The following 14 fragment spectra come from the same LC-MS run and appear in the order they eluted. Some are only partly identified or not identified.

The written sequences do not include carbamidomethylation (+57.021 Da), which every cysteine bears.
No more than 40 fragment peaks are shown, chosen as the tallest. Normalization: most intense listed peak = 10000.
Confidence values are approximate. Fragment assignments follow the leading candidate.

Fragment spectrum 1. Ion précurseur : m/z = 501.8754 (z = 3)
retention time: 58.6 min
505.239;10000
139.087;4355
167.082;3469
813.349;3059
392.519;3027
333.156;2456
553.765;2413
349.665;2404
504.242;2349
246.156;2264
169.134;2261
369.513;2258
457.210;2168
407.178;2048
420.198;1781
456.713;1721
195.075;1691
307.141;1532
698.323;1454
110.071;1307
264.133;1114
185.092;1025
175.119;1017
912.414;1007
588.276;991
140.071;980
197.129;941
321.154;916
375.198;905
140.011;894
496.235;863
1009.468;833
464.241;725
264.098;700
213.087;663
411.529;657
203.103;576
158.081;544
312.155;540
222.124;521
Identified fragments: H immonium (110.071) | int(PV-CO) (169.134) | y1 (175.119) | int(PV) (197.129) | a2 (203.103) | b2-H2O (213.087) | y2 (246.156) | int(PVD) (312.155) | y5 2+ (321.154) | y6 2+ (349.665) | y10 3+ (369.513) | y3 (375.198) | y7 2+ (407.178) | y8 2+ (456.713) | y9-H2O 2+ (496.235) | y4 (504.242) | y9 2+ (505.239) | y10 2+ (553.765) | y11-H3PO4 2+ (588.276) | y6 (698.323) | y7 (813.349) | y8 (912.414) | y9 (1009.468)
Shortlist:
#1 ETS[Phospho]PPVDGHEEAR: 95%
Molecular formula: C58H91N18O27P
Observed mass: 1502.604 Da
Residues whose order the peaks leave open: E1-S3

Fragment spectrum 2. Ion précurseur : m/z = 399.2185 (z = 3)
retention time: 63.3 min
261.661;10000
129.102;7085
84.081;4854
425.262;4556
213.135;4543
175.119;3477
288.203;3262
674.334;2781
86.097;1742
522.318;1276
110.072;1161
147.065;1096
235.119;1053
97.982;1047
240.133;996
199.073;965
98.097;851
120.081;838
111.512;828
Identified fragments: K-NH3 immonium (84.081) | L/I immonium (86.097) | H immonium (110.072) | y1 (175.119) | y3 2+ (213.135) | int(PH) (235.119) | y4 2+ (261.661) | y2 (288.203) | y3 (425.262) | y4 (522.318) | b6 (674.334)
Shortlist:
#1 STEKLDPHLR: 90%
Molecular formula: C51H86N16O17
Observed mass: 1194.634 Da
Residues whose order the peaks leave open: S1-D6

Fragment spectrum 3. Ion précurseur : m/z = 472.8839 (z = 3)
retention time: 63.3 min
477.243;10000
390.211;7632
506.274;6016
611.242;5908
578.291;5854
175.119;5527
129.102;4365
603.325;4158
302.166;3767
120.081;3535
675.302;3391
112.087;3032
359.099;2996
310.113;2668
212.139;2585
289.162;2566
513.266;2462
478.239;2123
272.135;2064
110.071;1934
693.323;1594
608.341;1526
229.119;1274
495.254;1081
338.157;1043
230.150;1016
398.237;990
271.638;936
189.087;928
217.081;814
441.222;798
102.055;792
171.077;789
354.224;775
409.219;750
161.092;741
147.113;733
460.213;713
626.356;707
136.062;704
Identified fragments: R-NH3 immonium (112.087) | int(TS-CO) (161.092) | int(TS-H2O) (171.077) | y1 (175.119) | int(TS) (189.087) | b2-H2O (212.139) | int(DT) (217.081) | int(DL) (229.119) | b2 (230.150) | y2-NH3 (272.135) | y2 (289.162) | y6-H2O 2+ (338.157) | y3 (390.211) | b4-H3PO4 (398.237) | y4-NH3 (460.213) | y4 (477.243) | b5-H3PO4 (513.266) | y5 (578.291) | b5 (611.242) | b6-H3PO4 (626.356) | y6-H2O (675.302) | y6 (693.323)
Shortlist:
#1 KTS[Phospho]VDLDTSTNR: 90%
#2 KT[Phospho]SVDLDTSTNR: 5%
The site of the modification is ambiguous.
Molecular formula: C53H94N17O26P
Observed mass: 1415.630 Da
Residues whose order the peaks leave open: K1-T2, S3-D5

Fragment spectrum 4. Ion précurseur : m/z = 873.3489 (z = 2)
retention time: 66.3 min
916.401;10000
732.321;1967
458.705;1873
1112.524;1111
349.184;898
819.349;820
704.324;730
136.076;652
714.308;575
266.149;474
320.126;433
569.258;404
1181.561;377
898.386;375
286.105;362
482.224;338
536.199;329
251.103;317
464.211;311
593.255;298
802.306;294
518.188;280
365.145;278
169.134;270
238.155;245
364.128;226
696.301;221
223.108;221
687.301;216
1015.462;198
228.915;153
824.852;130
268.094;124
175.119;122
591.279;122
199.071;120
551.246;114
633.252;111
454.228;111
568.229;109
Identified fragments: Y immonium (136.076) | y1 (175.119) | a2 (223.108) | b2 (251.103) | b3-H2O (320.126) | y3 (349.184) | int(S[Phospho]PV) (364.128) | y8 2+ (458.705) | y4 (464.211) | b5-H3PO4 (536.199) | int(PPEED) (568.229) | y11-H3PO4 2+ (591.279) | y5 (593.255) | b6-H3PO4 (633.252) | b7-H3PO4 (732.321) | y7 (819.349) | y8-H2O (898.386) | y8 (916.401) | y9 (1015.462) | y10 (1112.524)
Shortlist:
#1 YSSES[Phospho]PVPPEEDSSR: 98%
Molecular formula: C69H105N18O33P
Observed mass: 1744.683 Da
Residues whose order the peaks leave open: Y1-S2, S3-S5, P9-E10

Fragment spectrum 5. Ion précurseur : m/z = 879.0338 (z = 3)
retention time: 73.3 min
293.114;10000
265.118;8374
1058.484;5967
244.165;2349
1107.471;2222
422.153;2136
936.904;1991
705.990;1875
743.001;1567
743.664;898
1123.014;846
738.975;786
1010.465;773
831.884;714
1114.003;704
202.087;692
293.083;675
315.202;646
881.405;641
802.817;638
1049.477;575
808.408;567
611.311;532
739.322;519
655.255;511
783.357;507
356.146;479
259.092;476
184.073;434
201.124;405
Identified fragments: y2 (244.165) | int(EE) (259.092) | a2 (265.118) | b2 (293.114) | y3 (315.202) | int(EEP) (356.146) | b3 (422.153) | int(PEEVR) (611.311) | y7 (783.357) | y20-H3PO4 2+ (1058.484) | y20 2+ (1107.471) | y21-H3PO4 2+ (1123.014)
Shortlist:
#1 YEEPEEVRPPSGS[Phospho]EADDESHAPK: 30%
#2 YEEPEEVRPPS[Phospho]GSEADDESHAPK: 25%
#3 YEEPEEVRPPSGSEADDES[Phospho]HAPK: 5%
#4 another sequence or form: 40%
The site of the modification is ambiguous.
Observed mass: 2634.080 Da

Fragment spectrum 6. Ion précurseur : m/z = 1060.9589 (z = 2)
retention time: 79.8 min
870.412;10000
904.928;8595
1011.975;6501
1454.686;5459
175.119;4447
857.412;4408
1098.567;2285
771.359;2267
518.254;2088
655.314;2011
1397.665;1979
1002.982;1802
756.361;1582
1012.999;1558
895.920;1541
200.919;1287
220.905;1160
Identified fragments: y1 (175.119) | y4 (518.254) | y5 (655.314) | y6 (756.361) | y14 2+ (771.359) | y7 (857.412) | y16 2+ (870.412) | y17-H3PO4 2+ (904.928) | p-H3PO4 2+ (1011.975) | y9 (1098.567) | y12 (1397.665) | y13 (1454.686)
Shortlist:
#1 VDS[Phospho]PTSGPSDQLTTHDLDR: 99%
Molecular formula: C83H134N25O38P
Observed mass: 2119.903 Da
Residues whose order the peaks leave open: V1-S3, P4-T5, P8-D10, Q11-L12, D16-D18

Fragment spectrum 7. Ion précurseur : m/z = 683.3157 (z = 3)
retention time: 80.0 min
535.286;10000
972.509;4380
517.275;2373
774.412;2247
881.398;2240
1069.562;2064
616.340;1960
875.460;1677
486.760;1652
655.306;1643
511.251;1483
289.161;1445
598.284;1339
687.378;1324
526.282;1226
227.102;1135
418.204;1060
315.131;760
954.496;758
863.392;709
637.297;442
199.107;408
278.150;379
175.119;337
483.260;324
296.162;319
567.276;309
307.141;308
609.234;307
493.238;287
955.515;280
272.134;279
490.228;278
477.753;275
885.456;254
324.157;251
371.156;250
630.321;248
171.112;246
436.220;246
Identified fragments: int(AV) (171.112) | y1 (175.119) | int(PT) (199.107) | int(PE) (227.102) | y2-NH3 (272.134) | int(PPT-H2O) (278.150) | y2 (289.161) | int(PPT) (296.162) | b4-H3PO4 (315.131) | int(PEP) (324.157) | int(SGPE) (371.156) | y3 (418.204) | y9-H2O 2+ (477.753) | y9 2+ (486.760) | b6-H3PO4 (511.251) | y4 (517.275) | y10-H2O 2+ (526.282) | y10 2+ (535.286) | int(PVSGPE) (567.276) | b7-H3PO4 (598.284) | b6 (609.234) | y5 (616.340) | b8-H3PO4 (655.306) | y6 (687.378) | y7 (774.412) | y8 (875.460) | b10-H3PO4 (881.398) | y9-H2O (954.496) | y9 (972.509) | y10 (1069.562)
Shortlist:
#1 SSAS[Phospho]PVSGPEPPTSAVVENR: 65%
#2 S[Phospho]SASPVSGPEPPTSAVVENR: 20%
#3 SS[Phospho]ASPVSGPEPPTSAVVENR: 10%
The site of the modification is ambiguous.
Observed mass: 2046.925 Da

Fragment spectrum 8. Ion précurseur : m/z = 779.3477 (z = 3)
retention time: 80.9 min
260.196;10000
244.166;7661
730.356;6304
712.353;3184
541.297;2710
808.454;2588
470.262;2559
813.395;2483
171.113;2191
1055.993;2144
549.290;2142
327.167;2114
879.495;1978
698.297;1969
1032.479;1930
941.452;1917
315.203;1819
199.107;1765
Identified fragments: int(PT-CO) (171.113) | int(PT) (199.107) | y2 (260.196) | b4 (327.167) | y5 (549.290) | b12 2+ (698.297) | y6 (712.353) | y7 (813.395) | y8 (941.452)
Shortlist:
#1 GAPTTMKEHS[Phospho]FQQTYSSDLK: 55%
#2 GAPTT[Phospho]MKEHSFQQTYSSDLK: 20%
#3 GAPT[Phospho]TMKEHSFQQTYSSDLK: 15%
The site of the modification is ambiguous.
Observed mass: 2335.021 Da

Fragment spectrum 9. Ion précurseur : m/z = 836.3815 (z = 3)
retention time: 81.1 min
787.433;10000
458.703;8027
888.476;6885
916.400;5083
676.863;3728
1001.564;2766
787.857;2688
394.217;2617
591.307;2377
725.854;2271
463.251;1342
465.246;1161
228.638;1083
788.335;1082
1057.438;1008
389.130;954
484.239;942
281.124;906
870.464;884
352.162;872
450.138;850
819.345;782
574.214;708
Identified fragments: int(SGED) (389.130) | y7 2+ (394.217) | int(PGS[Phospho]GA) (450.138) | y4 (463.251) | int(PVSAE) (484.239) | b6 (574.214) | y5 (591.307) | y14-H3PO4 2+ (676.863) | y14 2+ (725.854) | y7 (787.433) | y8-H2O (870.464) | y8 (888.476) | y9 (1001.564) | b11 (1057.438)
Shortlist:
#1 ANSGEDPVSAEPGS[Phospho]GAITPVQTQSK: 90%
Molecular formula: C100H164N29O44P
Observed mass: 2506.123 Da
Residues whose order the peaks leave open: A1-D6, P7-E11, P12-A16, P19-V20, T22-K25

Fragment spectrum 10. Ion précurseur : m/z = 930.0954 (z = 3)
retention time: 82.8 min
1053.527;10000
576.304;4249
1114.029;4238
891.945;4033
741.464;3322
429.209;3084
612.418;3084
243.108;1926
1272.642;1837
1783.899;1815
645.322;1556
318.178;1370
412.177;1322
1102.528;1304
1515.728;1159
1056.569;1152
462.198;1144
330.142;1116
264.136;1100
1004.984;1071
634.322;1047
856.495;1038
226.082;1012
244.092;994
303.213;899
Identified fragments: int(NE-H2O) (226.082) | int(NQ) (243.108) | int(NE) (244.092) | y2 (303.213) | int(SNQ) (330.142) | b4 (429.209) | y5 (612.418) | y6 (741.464) | y7 (856.495) | y16 2+ (891.945) | y19 2+ (1053.527) | y9 (1056.569) | y11 (1272.642) | y13 (1515.728)
Shortlist:
#1 VSNQSS[Phospho]PPEPAVNESEEADEPVLKR: 75%
#2 VSNQS[Phospho]SPPEPAVNESEEADEPVLKR: 10%
The site of the modification is ambiguous.
Observed mass: 2787.264 Da

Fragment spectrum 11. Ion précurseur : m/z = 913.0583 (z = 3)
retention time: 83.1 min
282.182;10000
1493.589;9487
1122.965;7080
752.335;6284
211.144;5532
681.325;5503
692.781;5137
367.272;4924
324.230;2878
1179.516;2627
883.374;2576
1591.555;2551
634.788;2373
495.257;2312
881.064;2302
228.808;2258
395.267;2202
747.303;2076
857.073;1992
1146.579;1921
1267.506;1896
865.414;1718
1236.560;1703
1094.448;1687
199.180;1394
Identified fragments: int(PL) (211.144) | b3 (282.182) | int(PLL) (324.230) | a4 (367.272) | b4 (395.267) | y5 (495.257) | y7 (681.325) | y15-H3PO4 2+ (747.303) | y9 (883.374) | y21-H3PO4 2+ (1122.965) | b10 (1146.579) | y22-H3PO4 2+ (1179.516) | y13-H3PO4 (1267.506) | y15-H3PO4 (1493.589) | y15 (1591.555)
Shortlist:
#1 APLLTEQQHQPES[Phospho]GEESDGEGFGSK: 75%
#2 APLLTEQQHQPESGEES[Phospho]DGEGFGSK: 15%
The site of the modification is ambiguous.
Observed mass: 2736.153 Da

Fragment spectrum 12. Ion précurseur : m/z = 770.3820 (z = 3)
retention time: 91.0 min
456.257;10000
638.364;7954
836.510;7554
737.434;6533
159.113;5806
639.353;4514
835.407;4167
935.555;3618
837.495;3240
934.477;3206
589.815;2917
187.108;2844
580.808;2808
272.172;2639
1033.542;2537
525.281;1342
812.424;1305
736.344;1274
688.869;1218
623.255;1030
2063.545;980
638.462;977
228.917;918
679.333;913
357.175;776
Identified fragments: a2 (159.113) | b2 (187.108) | y2 (272.172) | b4-H2O (357.175) | y4 (456.257) | y5-H3PO4 (525.281) | b12-H3PO4 2+ (589.815) | y5 (623.255) | y6-H3PO4 (638.364) | b13-H3PO4 2+ (639.353) | b13-H2O 2+ (679.333) | y6 (736.344) | y7-H3PO4 (737.434) | b8 (812.424) | y7 (835.407) | y8 (934.477) | y9 (1033.542)
Shortlist:
#1 SVSTHTAKS[Phospho]PSLVVVIS[Phospho]PSPR: 80%
#2 another sequence or form: 20%
Observed mass: 2308.124 Da

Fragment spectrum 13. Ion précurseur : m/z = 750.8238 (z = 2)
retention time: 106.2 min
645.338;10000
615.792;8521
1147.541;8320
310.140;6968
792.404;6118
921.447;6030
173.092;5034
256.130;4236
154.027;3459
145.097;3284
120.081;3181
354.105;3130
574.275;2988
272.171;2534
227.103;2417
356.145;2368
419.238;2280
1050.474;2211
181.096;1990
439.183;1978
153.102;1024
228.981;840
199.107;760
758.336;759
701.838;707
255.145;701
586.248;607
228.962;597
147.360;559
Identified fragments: F immonium (120.081) | a2 (145.097) | b2 (173.092) | int(PE-CO) (199.107) | int(PE) (227.103) | y2-NH3 (255.145) | b3-H3PO4 (256.130) | y2 (272.171) | b3 (354.105) | int(PEE) (356.145) | y3 (419.238) | y9 2+ (574.275) | y10-H3PO4 2+ (615.792) | y5 (645.338) | p-H3PO4 2+ (701.838) | b7-H3PO4 (758.336) | y6 (792.404) | y7 (921.447) | y9 (1147.541)
Shortlist:
#1 TAT[Phospho]PEEFPEFPR: 99%
Molecular formula: C65H94N15O24P
Observed mass: 1499.633 Da
Residues whose order the peaks leave open: T1-A2, P4-E5, P8-E9, P11-R12

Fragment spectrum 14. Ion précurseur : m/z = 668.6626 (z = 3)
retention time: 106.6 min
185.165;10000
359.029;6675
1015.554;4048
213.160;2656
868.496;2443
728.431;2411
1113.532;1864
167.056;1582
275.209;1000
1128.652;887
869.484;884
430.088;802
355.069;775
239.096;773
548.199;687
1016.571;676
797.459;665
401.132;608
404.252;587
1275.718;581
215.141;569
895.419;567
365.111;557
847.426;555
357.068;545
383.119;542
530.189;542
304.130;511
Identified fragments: a2 (185.165) | b2 (213.160) | y2 (275.209) | y3 (404.252) | y6 (728.431) | y7-H3PO4 (797.459) | y15-H3PO4 2+ (847.426) | y8-H3PO4 (868.496) | y7 (895.419) | y9-H3PO4 (1015.554) | y9 (1113.532) | y10-H3PO4 (1128.652) | y11-H3PO4 (1275.718)
Shortlist:
#1 VIEDSSFLFAS[Phospho]PVQEKK: 99%
Molecular formula: C88H139N20O31P
Observed mass: 2002.966 Da
Residues whose order the peaks leave open: V1-I2, E3-L8, F9-A10, P12-Q14

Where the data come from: Organism(s): Caenorhabditis elegans. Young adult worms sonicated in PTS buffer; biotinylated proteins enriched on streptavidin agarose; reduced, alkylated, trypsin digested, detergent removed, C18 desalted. Sample details: material: whole animals, neuronal proteins labelled by TurboID; genotype: pan-neuronal pkc-1(A160E) gain of function; pan-neuronal TurboID; time: young adult; extract: streptavidin-enriched proteins, phosphopeptides. Proteins were cut into peptides with trypsin. Acquired on Q Exactive HF with HCD.